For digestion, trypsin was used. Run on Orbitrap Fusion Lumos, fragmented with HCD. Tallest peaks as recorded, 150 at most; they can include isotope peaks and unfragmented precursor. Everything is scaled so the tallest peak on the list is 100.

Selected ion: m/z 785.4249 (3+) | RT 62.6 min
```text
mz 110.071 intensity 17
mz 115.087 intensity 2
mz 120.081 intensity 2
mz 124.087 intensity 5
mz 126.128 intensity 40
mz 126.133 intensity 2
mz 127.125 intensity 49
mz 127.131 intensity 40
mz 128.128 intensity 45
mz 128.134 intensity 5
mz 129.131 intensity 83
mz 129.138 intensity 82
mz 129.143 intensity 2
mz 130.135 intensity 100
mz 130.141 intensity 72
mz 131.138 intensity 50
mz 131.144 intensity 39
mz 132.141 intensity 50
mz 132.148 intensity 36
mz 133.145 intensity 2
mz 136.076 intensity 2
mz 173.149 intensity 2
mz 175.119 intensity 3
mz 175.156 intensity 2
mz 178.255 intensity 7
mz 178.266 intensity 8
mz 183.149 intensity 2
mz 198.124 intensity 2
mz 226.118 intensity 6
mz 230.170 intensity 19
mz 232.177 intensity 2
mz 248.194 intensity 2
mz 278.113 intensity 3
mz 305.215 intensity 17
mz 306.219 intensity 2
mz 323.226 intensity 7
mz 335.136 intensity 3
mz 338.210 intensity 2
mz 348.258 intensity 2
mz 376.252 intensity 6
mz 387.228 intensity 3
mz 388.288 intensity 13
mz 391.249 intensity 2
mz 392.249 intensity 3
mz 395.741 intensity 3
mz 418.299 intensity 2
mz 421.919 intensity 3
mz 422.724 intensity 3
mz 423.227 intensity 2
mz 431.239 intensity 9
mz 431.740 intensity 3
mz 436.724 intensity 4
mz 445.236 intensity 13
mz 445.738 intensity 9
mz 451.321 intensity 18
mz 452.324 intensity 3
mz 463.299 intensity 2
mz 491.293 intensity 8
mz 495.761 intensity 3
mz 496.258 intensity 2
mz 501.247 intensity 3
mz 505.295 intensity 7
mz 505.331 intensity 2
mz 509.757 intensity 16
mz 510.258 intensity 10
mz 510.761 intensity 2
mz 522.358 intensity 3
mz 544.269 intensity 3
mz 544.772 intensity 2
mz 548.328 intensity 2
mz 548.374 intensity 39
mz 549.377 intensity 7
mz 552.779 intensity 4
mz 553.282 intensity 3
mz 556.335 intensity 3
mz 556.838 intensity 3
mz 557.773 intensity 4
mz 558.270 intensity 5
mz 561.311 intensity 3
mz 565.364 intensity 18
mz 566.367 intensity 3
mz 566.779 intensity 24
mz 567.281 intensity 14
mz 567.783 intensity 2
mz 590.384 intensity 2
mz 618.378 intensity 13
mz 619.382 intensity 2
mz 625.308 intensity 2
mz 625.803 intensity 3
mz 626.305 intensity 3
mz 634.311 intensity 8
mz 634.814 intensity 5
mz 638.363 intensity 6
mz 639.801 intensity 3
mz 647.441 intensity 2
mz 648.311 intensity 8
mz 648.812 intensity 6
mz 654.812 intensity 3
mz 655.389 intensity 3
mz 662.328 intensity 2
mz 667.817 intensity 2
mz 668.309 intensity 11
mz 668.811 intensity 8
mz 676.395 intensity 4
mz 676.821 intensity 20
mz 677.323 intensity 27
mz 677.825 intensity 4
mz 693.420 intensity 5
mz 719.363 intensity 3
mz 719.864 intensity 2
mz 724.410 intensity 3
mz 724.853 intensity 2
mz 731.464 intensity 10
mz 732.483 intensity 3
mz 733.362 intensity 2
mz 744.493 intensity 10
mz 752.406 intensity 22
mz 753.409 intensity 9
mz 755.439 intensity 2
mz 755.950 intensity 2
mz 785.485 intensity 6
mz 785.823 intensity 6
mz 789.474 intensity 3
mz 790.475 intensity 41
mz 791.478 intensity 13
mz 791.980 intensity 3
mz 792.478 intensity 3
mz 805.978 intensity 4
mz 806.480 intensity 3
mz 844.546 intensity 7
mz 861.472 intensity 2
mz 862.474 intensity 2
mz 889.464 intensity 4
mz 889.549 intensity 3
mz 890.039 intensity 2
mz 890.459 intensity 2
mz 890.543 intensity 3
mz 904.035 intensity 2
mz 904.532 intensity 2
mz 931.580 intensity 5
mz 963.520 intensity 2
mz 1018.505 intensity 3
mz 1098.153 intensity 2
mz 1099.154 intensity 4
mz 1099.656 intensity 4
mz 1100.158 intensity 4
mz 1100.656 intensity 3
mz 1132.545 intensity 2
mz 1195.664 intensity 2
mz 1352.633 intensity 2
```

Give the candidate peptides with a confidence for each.
[+304.2071]-WFNHENYGLVPQNK[+304.2071] - 99%

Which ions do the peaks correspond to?
130.14: reporter ion
129.13: reporter ion
129.14: reporter ion
130.14: reporter ion
131.14: reporter ion
132.14: reporter ion
127.13: reporter ion
128.13: reporter ion
790.48: y_4
126.13: reporter ion
127.13: reporter ion
131.14: reporter ion
132.15: reporter ion
677.32: b_8(2+) iso1
566.78: b_6(2+)
752.41: b_3
676.82: b_8(2+)
451.32: y_1
565.36: y_2
305.22: cleaved tag
110.07: imm H
509.76: b_5(2+)
567.28: b_6(2+) iso1
791.48: y_4 iso1
445.24: b_4(2+)
668.31: b_8-17(2+)
510.26: b_5(2+) iso1
753.41: b_3 iso1
445.74: b_4(2+) iso1
668.81: b_8-17(2+) iso1
491.29: b_1
648.31: b_7(2+)
648.81: b_7(2+) iso1
638.36: b_2
226.12: internal PQ
558.27: b_6-17(2+)
693.42: y_3
128.13: reporter ion
436.72: b_4-17(2+)
889.46: b_4
557.77: b_6-18(2+)
677.83: b_8(2+) iso2
676.40: y_3-17
278.11: internal NY
639.80: b_7-17(2+)
501.25: b_5-17(2+)
395.74: y_4(2+)
889.55: y_5
452.32: y_1 iso1
566.37: y_2 iso1
387.23: y_4-17(2+)
792.48: y_4 iso2
1018.51: b_5
724.41: a_3
335.14: internal NYG
136.08: imm Y
463.30: a_1
861.47: a_4
724.85: b_9-17(2+)
567.78: b_6(2+) iso2
733.36: b_9(2+)
133.15: reporter ion
1132.55: b_6
510.76: b_5(2+) iso2
198.12: internal PQ-28
862.47: a_4 iso1
129.14: reporter ion
1352.63: b_8
126.13: reporter ion
667.82: b_8-18(2+)
306.22: cleaved tag iso1
120.08: imm F
Likely interfering peptide: [+304.2071]-AEILLSSC[+57.0215]K[+304.2071]PVPK[+304.2071] (3+, m/z 785.48): b_2 505.30, y_2 548.37, b_3 618.38, y_3 647.44, b_4 731.46, y_4 744.49, b_5 844.55, b_6 931.58